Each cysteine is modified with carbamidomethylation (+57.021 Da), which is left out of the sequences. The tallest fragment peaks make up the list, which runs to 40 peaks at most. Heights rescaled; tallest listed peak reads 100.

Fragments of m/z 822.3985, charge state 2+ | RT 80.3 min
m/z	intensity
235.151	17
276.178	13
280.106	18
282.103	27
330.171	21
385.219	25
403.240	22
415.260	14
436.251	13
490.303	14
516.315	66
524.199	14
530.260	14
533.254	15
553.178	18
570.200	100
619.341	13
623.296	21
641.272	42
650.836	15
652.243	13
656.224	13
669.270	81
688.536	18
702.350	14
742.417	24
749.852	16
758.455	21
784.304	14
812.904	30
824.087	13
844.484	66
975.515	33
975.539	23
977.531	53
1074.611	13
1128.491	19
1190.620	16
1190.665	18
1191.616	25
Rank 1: CFFDVMSQLIQQK
Confidence in the match: 0.90
Could also be: none
Elemental formula: C73H114N18O21S2; Calculated monoisotopic mass: 1642.7847 Da; Precursor error: -1.4 ppm; Cleavages seen: 4 of 12; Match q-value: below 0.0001; Protein match: Uncharacterized protein (Fjoh_1381, A5FK49); Organism: Flavobacterium johnsoniae; Observed mass: 1642.782 Da; Order taken from the database: C1-D4, S7-L9, I10-K13
Matched peaks:
235.151	17	none
276.178	13	none
280.106	18	a2
282.103	27	none
330.171	21	none
385.219	25	y3-H2O
403.240	22	none
415.260	14	none
436.251	13	none
490.303	14	none
516.315	66	y4
524.199	14	none
530.260	14	none
533.254	15	none
553.178	18	none
570.200	100	b4
619.341	13	none
623.296	21	none
641.272	42	a5
650.836	15	none
652.243	13	none
656.224	13	none
669.270	81	b5
688.536	18	none
702.350	14	none
742.417	24	none
749.852	16	none
758.455	21	none
784.304	14	none
812.904	30	none
824.087	13	none
844.484	66	y7
975.515	33	none
975.539	23	y8
977.531	53	none
1074.611	13	y9
1128.491	19	b9
1190.620	16	none
1190.665	18	none
1191.616	25	none

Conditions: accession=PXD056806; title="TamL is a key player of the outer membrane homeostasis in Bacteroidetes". The sample originates from Flavobacterium johnsoniae. The sample: medium: CYE medium. Proteins were subjected to digestion with trypsin. Acquisition was done on timsTOF Pro.